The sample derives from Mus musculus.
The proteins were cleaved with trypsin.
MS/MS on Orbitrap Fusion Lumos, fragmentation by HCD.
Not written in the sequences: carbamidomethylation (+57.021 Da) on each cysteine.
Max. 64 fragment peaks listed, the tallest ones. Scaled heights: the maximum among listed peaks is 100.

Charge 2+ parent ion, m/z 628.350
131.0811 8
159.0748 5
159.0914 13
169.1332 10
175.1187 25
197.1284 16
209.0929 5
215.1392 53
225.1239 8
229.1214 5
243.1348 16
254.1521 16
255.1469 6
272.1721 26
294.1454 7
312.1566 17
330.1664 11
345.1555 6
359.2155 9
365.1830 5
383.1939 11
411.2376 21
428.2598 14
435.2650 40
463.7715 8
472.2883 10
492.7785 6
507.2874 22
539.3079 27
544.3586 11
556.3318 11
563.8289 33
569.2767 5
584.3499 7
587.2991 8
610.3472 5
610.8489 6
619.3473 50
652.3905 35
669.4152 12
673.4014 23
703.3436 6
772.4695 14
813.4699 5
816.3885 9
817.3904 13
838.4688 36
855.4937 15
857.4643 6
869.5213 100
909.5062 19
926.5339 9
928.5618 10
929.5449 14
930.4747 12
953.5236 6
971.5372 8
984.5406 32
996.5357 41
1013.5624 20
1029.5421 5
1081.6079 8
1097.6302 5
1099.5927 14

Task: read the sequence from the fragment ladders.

For precursor m/z 628.350 and charge 2+: neutral mass 1254.685 Da.

y-ion ladder, read starting at the C-terminus, from H2O plus a proton (19.018):
y1 175.1187: +156.1009 = R
y2 272.1721: +97.0534 = P
y4 556.3318: +284.1597 = a gap that fits Q + R (order open)
y5 669.4152: +113.0834 = L/I
y6 855.4937: +186.0785 = W
y7 926.5339: +71.0402 = A
y8 1013.5624: +87.0285 = S
MH+ exceeds the last y ion by 242.13, corresponding to a gap that fits E + L/I, or K + N (order open)

Beginning at a proton (1.007), read the b ions from the N-terminus:
b2 243.1348: +242.1275 = a gap that fits E + L/I, or K + N (order open)
b3 330.1664: +87.0316 = S
b(n) 984.5406: +654.3742 = a gap, not read here
Delta mass, final b ion to full peptide (MH+ minus water): 253.14 = a gap that fits P + R (order open)

So far the sequence reads <gap 242.1275>SAWL<gap 284.1597>PR, with masses in place of the unread parts. Mass does not tell L from I, so L stands for either.

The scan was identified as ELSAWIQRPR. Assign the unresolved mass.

Gap 242.1275 -> EL (242.127)
Gap 284.1597 -> QR (284.160)
The whole peptide comes to 1254.683 Da, against 1254.685 measured.

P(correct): 99%
Explained peaks: int SA-CO at 131.08, int SA at 159.07, immonium W at 159.09, y1 at 175.12, a2 at 215.14, b2-H2O at 225.12, b2 at 243.13, y2-NH3 at 255.15, y2 at 272.17, b3-H2O at 312.16, b3 at 330.17, int SAW at 345.16, b4-H2O at 383.19, y7(2+) at 463.77, y8(2+) at 507.29, y4-NH3 at 539.31, y4 at 556.33, y9(2+) at 563.83, b5-H2O at 569.28, parent-H2O(2+) at 619.35, y5-NH3 at 652.39, y5 at 669.42, y6-NH3 at 838.47, y6 at 855.49, y7-NH3 at 909.51, y7 at 926.53, b8 at 984.54, y8-NH3 at 996.54, y8 at 1013.56